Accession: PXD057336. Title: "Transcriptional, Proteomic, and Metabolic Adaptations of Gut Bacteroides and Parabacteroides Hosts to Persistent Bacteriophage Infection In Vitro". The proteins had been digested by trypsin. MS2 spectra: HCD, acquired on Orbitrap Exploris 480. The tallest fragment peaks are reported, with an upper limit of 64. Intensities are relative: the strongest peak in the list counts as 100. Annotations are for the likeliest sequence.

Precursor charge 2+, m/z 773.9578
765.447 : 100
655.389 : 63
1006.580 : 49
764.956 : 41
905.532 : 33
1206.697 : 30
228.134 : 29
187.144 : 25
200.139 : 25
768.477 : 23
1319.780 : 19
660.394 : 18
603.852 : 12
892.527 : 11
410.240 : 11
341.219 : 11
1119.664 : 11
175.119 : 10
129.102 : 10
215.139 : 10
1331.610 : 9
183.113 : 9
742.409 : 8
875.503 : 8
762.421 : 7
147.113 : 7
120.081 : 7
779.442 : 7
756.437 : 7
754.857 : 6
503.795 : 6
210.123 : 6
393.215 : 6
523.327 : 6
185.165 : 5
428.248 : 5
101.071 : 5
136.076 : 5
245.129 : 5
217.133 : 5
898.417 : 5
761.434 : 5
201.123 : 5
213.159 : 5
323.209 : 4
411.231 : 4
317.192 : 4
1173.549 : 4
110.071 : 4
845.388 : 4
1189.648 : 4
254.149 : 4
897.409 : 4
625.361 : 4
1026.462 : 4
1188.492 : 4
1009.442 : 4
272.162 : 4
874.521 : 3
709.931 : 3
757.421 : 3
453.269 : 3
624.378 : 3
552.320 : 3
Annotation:
mz,ion
175.119,y1 +R
317.192,y3 +AA
655.389,y6 +PQI
768.477,y7 +L
905.532,y8 +H
453.269,y8^2+
1006.580,y9 +T
503.795,y9^2+
1119.664,y10 +I
1206.697,y11 +S
603.852,y11^2+
1319.780,y12 +I
660.394,y12^2+
709.931,y13^2+ +V
228.134,b2 +QV
341.219,b3 +I
428.248,b4 +S
779.442,b7 +ITH
892.527,b8 +L
210.123,b2-H2O
323.209,b3-H2O
410.240,b4-H2O
523.327,b5-H2O
624.378,b6-H2O
625.361,b6-NH3
761.434,b7-H2O
762.421,b7-NH3
874.521,b8-H2O
875.503,b8-NH3
101.071,a1
200.139,a2
764.956,p-H2O^2+
765.447,p-NH3^2+
183.113,internal-IS-H2O
185.165,internal-VI-CO
187.144,internal-IT-CO
201.123,internal-IS
213.159,internal-VI
215.139,internal-IT
110.071,imm H
Best candidate: QVISITHLPQIAAR (secure)
PTMs: none | Calculated mass: 1545.8991 Da | Mass error: +1.3 ppm | Matched intensity: 84% | Bonds covered: 10 of 13 | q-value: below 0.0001 | Precursor neutral mass: 1545.901 Da | Order not fixed by the main ion series: P9-I11